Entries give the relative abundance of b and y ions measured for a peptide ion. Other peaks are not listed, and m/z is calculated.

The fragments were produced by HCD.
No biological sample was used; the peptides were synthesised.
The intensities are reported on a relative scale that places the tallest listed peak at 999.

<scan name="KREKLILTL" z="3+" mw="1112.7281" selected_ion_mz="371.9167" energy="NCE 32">
<mz>132.102 233.150 271.674 285.203 328.216 384.758 414.246 441.300 491.824 542.341 655.425 768.509 881.593</mz>
<relInt>999 310 40 170 260 490 120 230 70 160 490 420 30</relInt>
<label>"y1" "y2" "b4^2" "b2" "b5^2" "b6^2" "b3" "b7^2" "b8^2" "b4" "b5" "b6" "b7"</label>
</scan>

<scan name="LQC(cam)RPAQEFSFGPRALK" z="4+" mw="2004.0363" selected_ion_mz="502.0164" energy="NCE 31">
<mz>147.113 242.150 260.197 279.644 292.698 321.208 331.234 394.742 402.181 438.259 483.261 492.240 511.793 535.295 558.282 565.774 576.314 582.623 584.388 588.638 620.318 631.325 640.343 641.409 788.478 802.439 873.431 875.510 882.454 983.473 1022.578 1151.621</mz>
<relInt>240 270 20 50 50 110 30 140 20 230 20 50 240 100 60 20 120 110 250 999 80 450 40 589 420 20 100 549 40 30 140 60</relInt>
<label>"y1" "b2" "y2" "b4^2" "y5^2" "y6^2" "y3" "y7^2" "b3" "y8^2" "y13^3" "b8^2" "y9^2" "y14^3" "b4" "b9^2" "y10^2" "b15^3" "y5" "y15^3" "b16^3" "y16^3" "y11^2" "y6" "y7" "y14^2" "b15^2" "y8" "y15^2" "b8" "y9" "y10"</label>
</scan>

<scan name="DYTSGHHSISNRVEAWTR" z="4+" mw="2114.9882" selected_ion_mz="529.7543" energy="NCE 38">
<mz>175.119 276.167 279.098 485.920 516.273 531.606 533.283 550.613 559.789 579.624 613.307 616.331 659.847 662.326 728.376 761.394 796.906 825.416</mz>
<relInt>480 40 80 180 60 160 130 80 220 210 270 210 999 130 849 90 60 80</relInt>
<label>"y1" "y2" "b2" "y12^3" "y8^2" "y13^3" "y4" "y14^3" "y9^2" "y15^3" "y16^3" "y10^2" "y11^2" "y5" "y12^2" "y6" "y13^2" "y14^2"</label>
</scan>

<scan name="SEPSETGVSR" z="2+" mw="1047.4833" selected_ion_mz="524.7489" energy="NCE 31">
<mz>217.082 314.135 416.712 418.241 519.289 648.331 735.363 832.416</mz>
<relInt>100 20 999 50 80 80 150 340</relInt>
<label>"b2" "b3" "y8^2" "y4" "y5" "y6" "y7" "y8"</label>
</scan>

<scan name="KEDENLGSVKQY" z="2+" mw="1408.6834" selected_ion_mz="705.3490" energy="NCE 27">
<mz>182.081 310.140 438.235 614.812 681.357 729.341 786.363 873.395 972.463 1100.558 1152.553</mz>
<relInt>111 389 278 888 222 278 166 222 777 999 111</relInt>
<label>"y1" "y2" "y3" "b11^2" "y6" "b6" "b7" "b8" "b9" "b10" "y10"</label>
</scan>